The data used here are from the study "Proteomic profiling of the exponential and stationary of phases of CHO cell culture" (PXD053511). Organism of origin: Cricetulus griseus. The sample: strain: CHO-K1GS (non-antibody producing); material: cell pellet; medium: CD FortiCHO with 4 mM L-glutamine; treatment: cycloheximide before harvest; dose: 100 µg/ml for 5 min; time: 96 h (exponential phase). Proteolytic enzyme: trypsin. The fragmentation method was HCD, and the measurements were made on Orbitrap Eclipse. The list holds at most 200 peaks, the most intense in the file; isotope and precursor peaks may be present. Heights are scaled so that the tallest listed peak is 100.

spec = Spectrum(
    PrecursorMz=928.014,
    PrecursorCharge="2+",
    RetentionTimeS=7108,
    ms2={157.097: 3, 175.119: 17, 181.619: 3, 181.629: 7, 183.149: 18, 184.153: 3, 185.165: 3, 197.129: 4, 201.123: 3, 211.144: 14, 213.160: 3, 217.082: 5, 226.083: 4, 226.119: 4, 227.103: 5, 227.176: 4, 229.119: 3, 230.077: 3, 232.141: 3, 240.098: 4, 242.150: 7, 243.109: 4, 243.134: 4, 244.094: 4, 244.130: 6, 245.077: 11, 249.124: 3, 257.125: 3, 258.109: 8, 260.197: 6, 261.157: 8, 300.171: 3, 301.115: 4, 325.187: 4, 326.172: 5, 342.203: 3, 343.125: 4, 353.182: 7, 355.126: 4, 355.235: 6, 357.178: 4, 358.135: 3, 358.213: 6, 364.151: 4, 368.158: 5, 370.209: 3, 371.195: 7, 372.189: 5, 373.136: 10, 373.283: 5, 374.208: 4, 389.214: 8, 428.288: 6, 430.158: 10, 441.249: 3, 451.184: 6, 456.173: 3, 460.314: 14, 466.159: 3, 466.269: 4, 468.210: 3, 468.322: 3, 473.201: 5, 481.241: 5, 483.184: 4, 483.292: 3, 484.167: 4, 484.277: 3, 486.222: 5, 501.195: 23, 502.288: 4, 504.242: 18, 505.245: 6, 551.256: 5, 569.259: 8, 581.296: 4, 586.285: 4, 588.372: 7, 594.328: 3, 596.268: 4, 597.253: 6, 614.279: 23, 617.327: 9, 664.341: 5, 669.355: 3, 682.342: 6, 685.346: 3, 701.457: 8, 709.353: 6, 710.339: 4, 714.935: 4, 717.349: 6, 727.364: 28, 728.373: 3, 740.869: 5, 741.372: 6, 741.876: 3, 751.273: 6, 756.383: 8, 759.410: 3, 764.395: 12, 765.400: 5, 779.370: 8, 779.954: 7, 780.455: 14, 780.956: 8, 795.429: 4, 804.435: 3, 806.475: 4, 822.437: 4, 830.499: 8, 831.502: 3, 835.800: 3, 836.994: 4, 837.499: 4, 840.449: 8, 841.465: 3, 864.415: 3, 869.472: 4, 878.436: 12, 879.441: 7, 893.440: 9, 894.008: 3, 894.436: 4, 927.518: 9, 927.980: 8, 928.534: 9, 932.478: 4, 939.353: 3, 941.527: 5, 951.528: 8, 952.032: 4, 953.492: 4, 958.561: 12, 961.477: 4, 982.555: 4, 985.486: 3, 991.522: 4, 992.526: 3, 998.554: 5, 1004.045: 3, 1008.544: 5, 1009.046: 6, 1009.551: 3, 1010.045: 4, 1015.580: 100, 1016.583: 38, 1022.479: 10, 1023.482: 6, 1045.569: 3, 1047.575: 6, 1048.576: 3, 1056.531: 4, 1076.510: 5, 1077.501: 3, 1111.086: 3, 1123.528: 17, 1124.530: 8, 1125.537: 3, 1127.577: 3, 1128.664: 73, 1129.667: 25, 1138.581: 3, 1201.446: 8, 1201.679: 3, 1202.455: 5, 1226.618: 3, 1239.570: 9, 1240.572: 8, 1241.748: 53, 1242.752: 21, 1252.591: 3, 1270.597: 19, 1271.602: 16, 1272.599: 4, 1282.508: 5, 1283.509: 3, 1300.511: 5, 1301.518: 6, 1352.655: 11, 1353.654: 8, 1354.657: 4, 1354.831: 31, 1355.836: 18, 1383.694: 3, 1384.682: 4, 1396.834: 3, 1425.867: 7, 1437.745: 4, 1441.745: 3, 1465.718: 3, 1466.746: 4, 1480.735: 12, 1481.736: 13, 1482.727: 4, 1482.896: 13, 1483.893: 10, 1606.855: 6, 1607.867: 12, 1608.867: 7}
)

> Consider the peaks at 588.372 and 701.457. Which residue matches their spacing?
A difference of 113.085 is observed; it matches leucine or isoleucine (L/I), residue mass 113.084.

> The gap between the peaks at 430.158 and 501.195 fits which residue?
A difference of 71.037 is observed; it matches alanine (A), residue mass 71.037.

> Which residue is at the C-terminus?
K, that is, lysine.

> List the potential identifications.
1) DEQGALLLGQELQSLLK: 99%

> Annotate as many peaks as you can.
260.197 -> y2, 373.283 -> y3, 460.314 -> y4, 588.372 -> y5, 701.457 -> y6, 830.499 -> y7, 958.561 -> y8, 1015.580 -> y9, 1128.664 -> y10, 1241.748 -> y11, 1354.831 -> y12, 1425.867 -> y13, 1482.896 -> y14, 245.077 -> b2, 373.136 -> b3, 430.158 -> b4, 501.195 -> b5, 614.279 -> b6, 727.364 -> b7, 840.449 -> b8, 941.527 -> y8-NH3, 998.554 -> y9-NH3, 355.126 -> b3-H2O, 483.184 -> b5-H2O, 484.167 -> b5-NH3, 596.268 -> b6-H2O, 597.253 -> b6-NH3, 709.353 -> b7-H2O, 710.339 -> b7-NH3, 822.437 -> b8-H2O, 1465.718 -> b14-NH3, 217.082 -> a2, 473.201 -> a5, 586.285 -> a6, 201.123 -> internal SL, 227.176 -> internal LL, 240.098 -> internal EQ-H2O, 242.150 -> internal LQ, 243.134 -> internal EL, 257.125 -> internal QGA, 258.109 -> internal EQ, 353.182 -> internal QEL-H2O, 355.235 -> internal GALL, 370.209 -> internal QGAL, 371.195 -> internal QEL, 728.373 -> b7 iso1, 831.502 -> y7 iso1, 1016.583 -> y9 iso1, 1129.667 -> y10 iso1, 1242.752 -> y11 iso1, 1355.836 -> y12 iso1, 1483.893 -> y14 iso1

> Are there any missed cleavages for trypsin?
None.

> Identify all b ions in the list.
b2, b3, b4, b5, b6, b7 and b8.